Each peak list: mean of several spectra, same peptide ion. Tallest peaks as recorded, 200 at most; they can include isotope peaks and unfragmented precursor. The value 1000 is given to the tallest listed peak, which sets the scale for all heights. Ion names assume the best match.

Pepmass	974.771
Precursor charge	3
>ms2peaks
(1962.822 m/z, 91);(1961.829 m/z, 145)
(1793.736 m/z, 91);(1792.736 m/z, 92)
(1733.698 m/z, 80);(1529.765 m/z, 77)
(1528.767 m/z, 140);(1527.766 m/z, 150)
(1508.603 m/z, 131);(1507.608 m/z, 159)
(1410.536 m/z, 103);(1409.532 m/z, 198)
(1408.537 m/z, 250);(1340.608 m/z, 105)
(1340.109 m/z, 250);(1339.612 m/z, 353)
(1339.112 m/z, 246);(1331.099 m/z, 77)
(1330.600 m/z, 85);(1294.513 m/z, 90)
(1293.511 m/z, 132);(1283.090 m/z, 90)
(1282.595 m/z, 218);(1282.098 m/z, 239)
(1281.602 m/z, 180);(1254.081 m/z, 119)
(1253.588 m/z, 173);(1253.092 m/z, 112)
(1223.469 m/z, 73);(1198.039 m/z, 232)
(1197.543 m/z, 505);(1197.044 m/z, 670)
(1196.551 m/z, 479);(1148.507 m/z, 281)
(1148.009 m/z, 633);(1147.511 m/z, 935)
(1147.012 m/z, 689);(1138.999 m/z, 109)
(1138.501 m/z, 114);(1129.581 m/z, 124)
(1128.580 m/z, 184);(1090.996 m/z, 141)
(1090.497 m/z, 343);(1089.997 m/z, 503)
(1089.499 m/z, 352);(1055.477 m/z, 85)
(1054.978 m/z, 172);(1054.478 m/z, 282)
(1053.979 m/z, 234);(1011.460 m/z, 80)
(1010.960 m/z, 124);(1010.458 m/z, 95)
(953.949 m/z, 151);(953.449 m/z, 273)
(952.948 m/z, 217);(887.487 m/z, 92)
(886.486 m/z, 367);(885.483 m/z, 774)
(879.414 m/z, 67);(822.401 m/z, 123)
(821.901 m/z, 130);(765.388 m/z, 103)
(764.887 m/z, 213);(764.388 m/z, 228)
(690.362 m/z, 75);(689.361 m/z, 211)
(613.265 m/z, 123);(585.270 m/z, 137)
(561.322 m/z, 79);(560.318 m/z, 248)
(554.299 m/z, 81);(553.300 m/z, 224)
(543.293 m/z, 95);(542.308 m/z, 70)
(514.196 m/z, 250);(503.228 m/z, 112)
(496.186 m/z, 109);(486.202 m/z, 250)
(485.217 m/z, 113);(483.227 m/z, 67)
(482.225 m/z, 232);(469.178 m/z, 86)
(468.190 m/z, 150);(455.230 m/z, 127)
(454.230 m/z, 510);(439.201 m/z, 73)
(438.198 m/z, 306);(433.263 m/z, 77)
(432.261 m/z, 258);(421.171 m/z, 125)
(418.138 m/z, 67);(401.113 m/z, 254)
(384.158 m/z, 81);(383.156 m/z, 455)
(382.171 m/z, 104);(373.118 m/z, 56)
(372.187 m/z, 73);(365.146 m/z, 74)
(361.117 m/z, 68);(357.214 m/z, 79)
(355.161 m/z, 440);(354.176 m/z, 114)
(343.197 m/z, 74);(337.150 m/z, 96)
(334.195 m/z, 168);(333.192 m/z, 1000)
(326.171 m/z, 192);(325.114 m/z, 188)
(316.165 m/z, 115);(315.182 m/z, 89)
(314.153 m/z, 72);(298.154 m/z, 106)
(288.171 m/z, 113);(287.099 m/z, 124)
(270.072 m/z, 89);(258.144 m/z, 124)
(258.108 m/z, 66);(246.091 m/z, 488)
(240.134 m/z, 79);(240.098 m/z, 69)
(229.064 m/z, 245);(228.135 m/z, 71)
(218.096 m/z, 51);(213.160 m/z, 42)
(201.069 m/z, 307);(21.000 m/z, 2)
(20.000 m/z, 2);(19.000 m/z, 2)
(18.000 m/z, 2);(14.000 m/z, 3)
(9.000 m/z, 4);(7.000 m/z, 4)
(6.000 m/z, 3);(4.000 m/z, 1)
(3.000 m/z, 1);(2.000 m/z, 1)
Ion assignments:
333.192	y2
432.261	y3
560.318	y4
689.361	y5
885.483	y7
1128.580	y9
1527.766	y12
764.388	y12²⁺
821.901	y13²⁺
879.414	y14²⁺
952.948	y15²⁺
1010.458	y16²⁺
1053.979	y17²⁺
1089.499	y18²⁺
1147.012	y19²⁺
1196.551	y20²⁺
1253.092	y21²⁺
1281.602	y22²⁺
1339.112	y23²⁺
246.091	b2
361.117	b3
418.138	b4
315.182	y2-H2O
316.165	y2-NH3
542.308	y4-H2O
543.293	y4-NH3
1138.501	y19-NH3²⁺
1330.600	y23-NH3²⁺
229.064	b2-NH3
401.113	b4-NH3
514.196	b5-NH3
613.265	b6-NH3
218.096	a2
213.160	internal-LV
228.135	internal-QV
240.098	internal-EQ-H2O
258.108	internal-EQ
287.099	internal-NN(deam)G
326.171	internal-PVE
421.171	internal-ASDF
454.230	internal-PVEQ
553.300	internal-PVEQV
334.195	y2 13C
433.263	y3 13C
455.230	internal-PVEQ 13C
554.299	internal-PVEQV 13C
561.322	y4 13C
690.362	y5 13C
764.887	y12²⁺ 13C
765.388	y12²⁺ 13C2
822.401	y13²⁺ 13C
886.486	y7 13C
887.487	y7 13C2
953.449	y15²⁺ 13C
953.949	y15²⁺ 13C2
1010.960	y16²⁺ 13C
1011.460	y16²⁺ 13C2
1054.478	y17²⁺ 13C
1054.978	y17²⁺ 13C2
1055.477	y17²⁺ 13C3
1089.997	y18²⁺ 13C
1090.497	y18²⁺ 13C2
1090.996	y18²⁺ 13C3
1129.581	y9 13C
1138.999	y19-NH3²⁺ 13C
1147.511	y19²⁺ 13C
1148.009	y19²⁺ 13C2
1148.507	y19²⁺ 13C3
1197.044	y20²⁺ 13C
1197.543	y20²⁺ 13C2
1198.039	y20²⁺ 13C3
1253.588	y21²⁺ 13C
1254.081	y21²⁺ 13C2
1282.098	y22²⁺ 13C
1282.595	y22²⁺ 13C2
1283.090	y22²⁺ 13C3
1331.099	y23-NH3²⁺ 13C
1339.612	y23²⁺ 13C
1340.109	y23²⁺ 13C2
1340.608	y23²⁺ 13C3
1528.767	y12 13C
1529.765	y12 13C2
First choice: MNN(deam)GLVDASDFDDERNGWPVEQVWK
Estimated probability: 99%
Next best: none in contention
Modifications: deamidation on N3 | Calculated mass: 2921.2926 Da | Explained intensity: 75% | Backbone bonds with an ion: 18 of 24 | Residues whose order the peaks leave open: M1-N2, E14-N16, G17-W18, P19-V20, W24-K25

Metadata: Sampled organism(s): Escherichia coli. Tandem mass spectra were obtained by HCD.